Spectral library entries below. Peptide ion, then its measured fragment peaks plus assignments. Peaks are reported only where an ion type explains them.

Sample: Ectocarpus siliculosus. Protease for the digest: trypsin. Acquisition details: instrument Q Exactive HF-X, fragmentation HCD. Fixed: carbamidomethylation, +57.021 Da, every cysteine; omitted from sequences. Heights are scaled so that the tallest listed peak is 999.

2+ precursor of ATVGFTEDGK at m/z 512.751
<pre>
1. 72.082,913 (V immonium)
2. 74.061,87 (T immonium)
3. 84.045,83 (E-H2O immonium)
4. 84.082,293 (K-NH3 immonium)
5. 120.081,288 (F immonium)
6. 129.103,681 (y1-H2O)
7. 145.097,530 (a2)
8. 147.113,133 (y1)
9. 155.082,221 (b2-H2O)
10. 173.092,642 (b2)
11. 186.125,85 (y2-H2O)
12. 204.134,333 (y2)
13. 254.150,310 (b3-H2O)
14. 319.161,273 (y3)
15. 448.199,141 (y4)
16. 549.252,303 (y5)
17. 696.321,203 (y6)
18. 753.342,999 (y7)
19. 852.411,347 (y8)
</pre>
Chance of being right: 99%